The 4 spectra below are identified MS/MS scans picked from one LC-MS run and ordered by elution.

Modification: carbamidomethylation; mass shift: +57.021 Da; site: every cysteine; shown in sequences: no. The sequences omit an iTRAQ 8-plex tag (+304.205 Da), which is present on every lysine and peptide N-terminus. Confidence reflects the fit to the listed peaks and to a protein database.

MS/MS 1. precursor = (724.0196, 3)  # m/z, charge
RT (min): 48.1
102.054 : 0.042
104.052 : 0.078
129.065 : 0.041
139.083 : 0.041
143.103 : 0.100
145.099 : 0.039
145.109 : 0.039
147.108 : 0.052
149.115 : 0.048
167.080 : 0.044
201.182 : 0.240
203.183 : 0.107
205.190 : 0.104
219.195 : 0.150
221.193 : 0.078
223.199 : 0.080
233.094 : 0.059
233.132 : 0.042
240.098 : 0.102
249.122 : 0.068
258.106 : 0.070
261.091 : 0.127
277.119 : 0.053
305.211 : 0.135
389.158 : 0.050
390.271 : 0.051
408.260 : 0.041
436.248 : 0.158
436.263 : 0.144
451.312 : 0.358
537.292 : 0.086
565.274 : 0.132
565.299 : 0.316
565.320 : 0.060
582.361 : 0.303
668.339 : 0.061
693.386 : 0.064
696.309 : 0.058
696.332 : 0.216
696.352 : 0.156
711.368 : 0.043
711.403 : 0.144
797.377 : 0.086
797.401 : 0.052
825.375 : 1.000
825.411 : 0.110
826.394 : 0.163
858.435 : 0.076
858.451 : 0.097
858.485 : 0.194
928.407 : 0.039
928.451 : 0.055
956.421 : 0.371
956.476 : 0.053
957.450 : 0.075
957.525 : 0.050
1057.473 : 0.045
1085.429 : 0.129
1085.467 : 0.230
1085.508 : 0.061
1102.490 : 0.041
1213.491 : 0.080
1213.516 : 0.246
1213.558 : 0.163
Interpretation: MEMEMEQVFEMK [0.99]
Precursor mass error: -3.2 ppm; Explained intensity: 59%; Protein: Septin (SEPTIN7, A0ABI7WMC4); Organism: Felis catus; Residues the ladder does not order: none
Explained peaks:
102.054 : 0.042 <immonium E>
104.052 : 0.078 <immonium M>
129.065 : 0.041 <unknown>
139.083 : 0.041 <unknown>
143.103 : 0.100 <unknown>
145.099 : 0.039 <unknown>
145.109 : 0.039 <unknown>
147.108 : 0.052 <unknown>
149.115 : 0.048 <unknown>
167.080 : 0.044 <unknown>
201.182 : 0.240 <unknown>
203.183 : 0.107 <unknown>
205.190 : 0.104 <unknown>
219.195 : 0.150 <unknown>
221.193 : 0.078 <unknown>
223.199 : 0.080 <unknown>
233.094 : 0.059 <int EM-CO>
233.132 : 0.042 <unknown>
240.098 : 0.102 <int EQ-H2O>
249.122 : 0.068 <int FE-CO>
258.106 : 0.070 <int EQ>
261.091 : 0.127 <int EM>
277.119 : 0.053 <int FE>
305.211 : 0.135 <cleaved tag>
389.158 : 0.050 <unknown>
390.271 : 0.051 <unknown>
408.260 : 0.041 <a1>
436.248 : 0.158 <b1>
436.263 : 0.144 <unknown>
451.312 : 0.358 <y1>
537.292 : 0.086 <a2>
565.274 : 0.132 <unknown>
565.299 : 0.316 <b2>
565.320 : 0.060 <unknown>
582.361 : 0.303 <y2>
668.339 : 0.061 <a3>
693.386 : 0.064 <y3-H2O>
696.309 : 0.058 <unknown>
696.332 : 0.216 <b3>
696.352 : 0.156 <unknown>
711.368 : 0.043 <unknown>
711.403 : 0.144 <y3>
797.377 : 0.086 <unknown>
797.401 : 0.052 <unknown>
825.375 : 1.000 <b4>
825.411 : 0.110 <unknown>
826.394 : 0.163 <unknown>
858.435 : 0.076 <unknown>
858.451 : 0.097 <unknown>
858.485 : 0.194 <y4>
928.407 : 0.039 <unknown>
928.451 : 0.055 <unknown>
956.421 : 0.371 <b5>
956.476 : 0.053 <unknown>
957.450 : 0.075 <unknown>
957.525 : 0.050 <y5>
1057.473 : 0.045 <a6>
1085.429 : 0.129 <unknown>
1085.467 : 0.230 <b6>
1085.508 : 0.061 <unknown>
1102.490 : 0.041 <unknown>
1213.491 : 0.080 <unknown>
1213.516 : 0.246 <b7>
1213.558 : 0.163 <unknown>

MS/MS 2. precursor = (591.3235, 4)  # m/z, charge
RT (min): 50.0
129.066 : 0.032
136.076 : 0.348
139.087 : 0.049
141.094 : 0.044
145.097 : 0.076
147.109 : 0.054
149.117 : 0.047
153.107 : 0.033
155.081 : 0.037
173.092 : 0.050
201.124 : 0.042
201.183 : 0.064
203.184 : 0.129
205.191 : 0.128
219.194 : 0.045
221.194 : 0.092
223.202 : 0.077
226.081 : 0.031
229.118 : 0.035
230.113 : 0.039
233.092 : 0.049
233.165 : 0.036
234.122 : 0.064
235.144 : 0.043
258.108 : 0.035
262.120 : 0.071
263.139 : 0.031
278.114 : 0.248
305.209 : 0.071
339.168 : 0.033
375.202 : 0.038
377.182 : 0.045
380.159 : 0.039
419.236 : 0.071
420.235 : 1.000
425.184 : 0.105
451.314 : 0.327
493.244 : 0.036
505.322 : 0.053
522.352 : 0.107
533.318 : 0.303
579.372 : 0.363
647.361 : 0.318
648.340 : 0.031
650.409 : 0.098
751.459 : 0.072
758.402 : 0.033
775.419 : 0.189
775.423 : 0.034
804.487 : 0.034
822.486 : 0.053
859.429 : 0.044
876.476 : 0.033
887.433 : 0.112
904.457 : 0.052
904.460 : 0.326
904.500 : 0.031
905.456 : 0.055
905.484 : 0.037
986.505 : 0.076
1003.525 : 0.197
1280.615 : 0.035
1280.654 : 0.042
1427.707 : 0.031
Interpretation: DINQEVYNFLATAGAK [0.99]
Precursor mass error: -6.0 ppm; Explained intensity: 73%; Protein: Aconitate hydratase, mitochondrial (ACO2, A0ABI8ADN6); Organism: Felis catus; Residues the ladder does not order: Y7-N8
Explained peaks:
129.066 : 0.032 <int AG>
136.076 : 0.348 <immonium Y>
139.087 : 0.049 <unknown>
141.094 : 0.044 <unknown>
145.097 : 0.076 <int AT-CO>
147.109 : 0.054 <unknown>
149.117 : 0.047 <unknown>
153.107 : 0.033 <unknown>
155.081 : 0.037 <int AT-H2O>
173.092 : 0.050 <int AT>
201.124 : 0.042 <int EV-CO>
201.183 : 0.064 <unknown>
203.184 : 0.129 <unknown>
205.191 : 0.128 <unknown>
219.194 : 0.045 <unknown>
221.194 : 0.092 <unknown>
223.202 : 0.077 <unknown>
226.081 : 0.031 <unknown>
229.118 : 0.035 <int EV>
230.113 : 0.039 <int TAG>
233.092 : 0.049 <unknown>
233.165 : 0.036 <unknown>
234.122 : 0.064 <unknown>
235.144 : 0.043 <int VY-CO>
258.108 : 0.035 <int QE>
262.120 : 0.071 <unknown>
263.139 : 0.031 <int VY>
278.114 : 0.248 <int YN>
305.209 : 0.071 <cleaved tag>
339.168 : 0.033 <unknown>
375.202 : 0.038 <int NFL>
377.182 : 0.045 <int VYN>
380.159 : 0.039 <unknown>
419.236 : 0.071 <unknown>
420.235 : 1.000 <b1>
425.184 : 0.105 <unknown>
451.314 : 0.327 <y1>
493.244 : 0.036 <unknown>
505.322 : 0.053 <a2>
522.352 : 0.107 <y2>
533.318 : 0.303 <b2>
579.372 : 0.363 <y3>
647.361 : 0.318 <b3>
648.340 : 0.031 <unknown>
650.409 : 0.098 <y4>
751.459 : 0.072 <y5>
758.402 : 0.033 <b4-NH3>
775.419 : 0.189 <unknown>
775.423 : 0.034 <b4>
804.487 : 0.034 <y6-H2O>
822.486 : 0.053 <y6>
859.429 : 0.044 <unknown>
876.476 : 0.033 <unknown>
887.433 : 0.112 <b5-NH3>
904.457 : 0.052 <unknown>
904.460 : 0.326 <b5>
904.500 : 0.031 <unknown>
905.456 : 0.055 <b5 13C>
905.484 : 0.037 <unknown>
986.505 : 0.076 <b6-NH3>
1003.525 : 0.197 <b6>
1280.615 : 0.035 <b8>
1280.654 : 0.042 <unknown>
1427.707 : 0.031 <b9>

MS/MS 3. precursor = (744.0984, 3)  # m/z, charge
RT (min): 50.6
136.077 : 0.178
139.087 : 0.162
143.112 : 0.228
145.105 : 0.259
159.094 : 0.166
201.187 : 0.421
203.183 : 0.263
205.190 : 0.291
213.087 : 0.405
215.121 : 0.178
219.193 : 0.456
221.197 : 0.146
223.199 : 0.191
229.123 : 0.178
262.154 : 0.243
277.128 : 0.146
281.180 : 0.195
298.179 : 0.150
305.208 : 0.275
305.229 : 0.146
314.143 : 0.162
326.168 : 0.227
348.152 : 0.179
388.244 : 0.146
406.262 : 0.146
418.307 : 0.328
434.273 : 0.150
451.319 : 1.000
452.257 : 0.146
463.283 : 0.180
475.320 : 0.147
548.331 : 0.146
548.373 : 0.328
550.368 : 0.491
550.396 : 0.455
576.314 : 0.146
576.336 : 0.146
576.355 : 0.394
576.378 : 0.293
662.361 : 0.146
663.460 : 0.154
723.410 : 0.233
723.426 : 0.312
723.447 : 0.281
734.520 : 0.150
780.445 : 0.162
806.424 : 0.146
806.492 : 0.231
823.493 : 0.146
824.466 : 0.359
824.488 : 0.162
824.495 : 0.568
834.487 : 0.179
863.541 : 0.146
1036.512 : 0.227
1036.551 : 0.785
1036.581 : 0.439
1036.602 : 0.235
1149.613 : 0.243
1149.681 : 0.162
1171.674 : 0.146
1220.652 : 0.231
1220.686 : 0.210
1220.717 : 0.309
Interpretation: TGLFTPDLAFEAIVK [0.99]
Precursor mass error: -6.1 ppm; Explained intensity: 27%; Protein: dynamin GTPase (DNM2, A0ABI8AL26); Organism: Felis catus; Residues the ladder does not order: P6-D7, L8-A9
Explained peaks:
136.077 : 0.178 <unknown>
139.087 : 0.162 <unknown>
143.112 : 0.228 <unknown>
145.105 : 0.259 <unknown>
159.094 : 0.166 <unknown>
201.187 : 0.421 <unknown>
203.183 : 0.263 <unknown>
205.190 : 0.291 <unknown>
213.087 : 0.405 <unknown>
215.121 : 0.178 <unknown>
219.193 : 0.456 <unknown>
221.197 : 0.146 <unknown>
223.199 : 0.191 <unknown>
229.123 : 0.178 <unknown>
262.154 : 0.243 <unknown>
277.128 : 0.146 <unknown>
281.180 : 0.195 <unknown>
298.179 : 0.150 <unknown>
305.208 : 0.275 <unknown>
305.229 : 0.146 <unknown>
314.143 : 0.162 <unknown>
326.168 : 0.227 <unknown>
348.152 : 0.179 <unknown>
388.244 : 0.146 <unknown>
406.262 : 0.146 <b1>
418.307 : 0.328 <unknown>
434.273 : 0.150 <unknown>
451.319 : 1.000 <y1>
452.257 : 0.146 <unknown>
463.283 : 0.180 <b2>
475.320 : 0.147 <unknown>
548.331 : 0.146 <unknown>
548.373 : 0.328 <a3>
550.368 : 0.491 <unknown>
550.396 : 0.455 <y2>
576.314 : 0.146 <unknown>
576.336 : 0.146 <unknown>
576.355 : 0.394 <b3>
576.378 : 0.293 <unknown>
662.361 : 0.146 <unknown>
663.460 : 0.154 <y3>
723.410 : 0.233 <unknown>
723.426 : 0.312 <b4>
723.447 : 0.281 <unknown>
734.520 : 0.150 <y4>
780.445 : 0.162 <unknown>
806.424 : 0.146 <unknown>
806.492 : 0.231 <unknown>
823.493 : 0.146 <unknown>
824.466 : 0.359 <unknown>
824.488 : 0.162 <b5>
824.495 : 0.568 <unknown>
834.487 : 0.179 <unknown>
863.541 : 0.146 <y5>
1036.512 : 0.227 <unknown>
1036.551 : 0.785 <b7>
1036.581 : 0.439 <unknown>
1036.602 : 0.235 <unknown>
1149.613 : 0.243 <unknown>
1149.681 : 0.162 <unknown>
1171.674 : 0.146 <unknown>
1220.652 : 0.231 <unknown>
1220.686 : 0.210 <b9>
1220.717 : 0.309 <unknown>

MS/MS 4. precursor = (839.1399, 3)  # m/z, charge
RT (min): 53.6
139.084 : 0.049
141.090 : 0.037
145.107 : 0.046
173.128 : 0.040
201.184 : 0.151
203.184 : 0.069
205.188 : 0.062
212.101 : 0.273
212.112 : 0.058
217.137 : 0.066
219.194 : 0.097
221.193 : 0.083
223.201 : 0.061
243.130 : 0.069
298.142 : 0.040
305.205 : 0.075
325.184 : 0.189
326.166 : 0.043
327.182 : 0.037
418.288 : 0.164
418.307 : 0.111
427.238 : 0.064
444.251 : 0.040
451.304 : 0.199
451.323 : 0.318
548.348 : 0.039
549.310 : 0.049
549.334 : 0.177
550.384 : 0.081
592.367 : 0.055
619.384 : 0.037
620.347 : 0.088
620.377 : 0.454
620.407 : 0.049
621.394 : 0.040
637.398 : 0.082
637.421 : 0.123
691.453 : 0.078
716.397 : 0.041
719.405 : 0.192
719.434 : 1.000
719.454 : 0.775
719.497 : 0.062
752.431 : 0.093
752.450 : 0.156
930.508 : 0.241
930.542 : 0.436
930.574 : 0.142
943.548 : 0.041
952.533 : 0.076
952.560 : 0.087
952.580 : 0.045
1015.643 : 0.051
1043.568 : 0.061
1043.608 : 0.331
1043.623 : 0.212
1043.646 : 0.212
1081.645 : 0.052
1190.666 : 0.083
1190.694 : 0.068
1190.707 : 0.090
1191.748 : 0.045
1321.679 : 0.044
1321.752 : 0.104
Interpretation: LMAVPNLFMLETVDSVK [0.99]
Precursor mass error: -2.9 ppm; Explained intensity: 39%; Protein: Pyridoxal phosphate homeostasis protein (PLPBP, A0ABI7ZY91); Organism: Felis catus; Residues the ladder does not order: L1-M2, P5-N6, L10-E11, T12-V13
Explained peaks:
139.084 : 0.049 <unknown>
141.090 : 0.037 <unknown>
145.107 : 0.046 <unknown>
173.128 : 0.040 <unknown>
201.184 : 0.151 <unknown>
203.184 : 0.069 <unknown>
205.188 : 0.062 <unknown>
212.101 : 0.273 <unknown>
212.112 : 0.058 <unknown>
217.137 : 0.066 <unknown>
219.194 : 0.097 <unknown>
221.193 : 0.083 <unknown>
223.201 : 0.061 <unknown>
243.130 : 0.069 <unknown>
298.142 : 0.040 <unknown>
305.205 : 0.075 <unknown>
325.184 : 0.189 <unknown>
326.166 : 0.043 <unknown>
327.182 : 0.037 <unknown>
418.288 : 0.164 <unknown>
418.307 : 0.111 <unknown>
427.238 : 0.064 <unknown>
444.251 : 0.040 <unknown>
451.304 : 0.199 <unknown>
451.323 : 0.318 <y1>
548.348 : 0.039 <unknown>
549.310 : 0.049 <unknown>
549.334 : 0.177 <b2>
550.384 : 0.081 <y2>
592.367 : 0.055 <unknown>
619.384 : 0.037 <unknown>
620.347 : 0.088 <unknown>
620.377 : 0.454 <b3>
620.407 : 0.049 <unknown>
621.394 : 0.040 <unknown>
637.398 : 0.082 <unknown>
637.421 : 0.123 <y3>
691.453 : 0.078 <a4>
716.397 : 0.041 <unknown>
719.405 : 0.192 <unknown>
719.434 : 1.000 <b4>
719.454 : 0.775 <unknown>
719.497 : 0.062 <unknown>
752.431 : 0.093 <unknown>
752.450 : 0.156 <y4>
930.508 : 0.241 <unknown>
930.542 : 0.436 <b6>
930.574 : 0.142 <unknown>
943.548 : 0.041 <unknown>
952.533 : 0.076 <unknown>
952.560 : 0.087 <y6>
952.580 : 0.045 <unknown>
1015.643 : 0.051 <unknown>
1043.568 : 0.061 <unknown>
1043.608 : 0.331 <unknown>
1043.623 : 0.212 <b7>
1043.646 : 0.212 <unknown>
1081.645 : 0.052 <unknown>
1190.666 : 0.083 <unknown>
1190.694 : 0.068 <b8>
1190.707 : 0.090 <unknown>
1191.748 : 0.045 <unknown>
1321.679 : 0.044 <unknown>
1321.752 : 0.104 <b9>

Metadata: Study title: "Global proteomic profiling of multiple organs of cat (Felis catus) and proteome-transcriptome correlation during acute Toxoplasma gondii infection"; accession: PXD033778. The biological source of the sample is Felis catus. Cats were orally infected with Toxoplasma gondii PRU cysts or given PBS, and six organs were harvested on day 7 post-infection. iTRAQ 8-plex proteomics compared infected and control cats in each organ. Sample conditions: time: 7 days post-infection. The proteins had been digested by trypsin. Instrument | TripleTOF 5600.